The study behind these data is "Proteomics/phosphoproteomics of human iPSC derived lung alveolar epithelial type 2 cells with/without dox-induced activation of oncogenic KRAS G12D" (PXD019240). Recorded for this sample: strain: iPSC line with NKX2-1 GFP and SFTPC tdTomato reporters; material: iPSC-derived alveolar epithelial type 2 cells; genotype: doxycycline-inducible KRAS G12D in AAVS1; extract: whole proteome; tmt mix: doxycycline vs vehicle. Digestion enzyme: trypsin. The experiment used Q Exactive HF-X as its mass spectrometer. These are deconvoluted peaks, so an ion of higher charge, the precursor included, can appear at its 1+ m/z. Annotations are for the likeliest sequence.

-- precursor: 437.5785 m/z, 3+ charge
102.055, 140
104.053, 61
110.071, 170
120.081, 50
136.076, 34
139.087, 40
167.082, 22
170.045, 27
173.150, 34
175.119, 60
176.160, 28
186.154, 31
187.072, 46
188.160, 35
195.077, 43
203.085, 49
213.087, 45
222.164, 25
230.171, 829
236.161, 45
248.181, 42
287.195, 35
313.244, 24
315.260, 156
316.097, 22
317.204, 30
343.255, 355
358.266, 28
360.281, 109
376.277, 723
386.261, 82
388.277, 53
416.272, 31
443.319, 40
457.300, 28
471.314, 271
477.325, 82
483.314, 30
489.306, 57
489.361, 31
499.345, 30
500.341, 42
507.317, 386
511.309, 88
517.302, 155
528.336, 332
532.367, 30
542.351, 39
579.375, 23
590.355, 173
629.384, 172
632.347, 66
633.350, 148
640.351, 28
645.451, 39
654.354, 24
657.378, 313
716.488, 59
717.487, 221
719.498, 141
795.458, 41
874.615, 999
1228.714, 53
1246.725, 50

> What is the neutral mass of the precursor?
Applying (m/z − 1.00728) × 3 yields 1309.714 Da.

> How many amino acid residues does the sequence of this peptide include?
The peptide is 7 residues long.

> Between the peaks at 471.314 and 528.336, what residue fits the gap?
Gap: 57.022 | Match: glycine (G) | Residue mass: 57.021

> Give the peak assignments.
376.277,y1
507.317,y2
654.354,y3
343.255,b1
471.314,b2
528.336,b3
657.378,b4
358.266,y1-H2O
489.306,y2-H2O
590.355,y3-CH4SO
511.309,b3-NH3
640.351,b4-NH3
315.260,a1
443.319,a2
500.341,a3
629.384,a4
102.055,E immonium
104.053,M immonium
230.171,intact tag

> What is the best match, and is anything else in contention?
(+229.16)-LQGEM(+15.99)MK(+229.16)
Confidence in the match: very high, 99%

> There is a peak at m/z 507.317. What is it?
mz=507.317; ion=y2; description=the last 2 residues (MK), charge 1+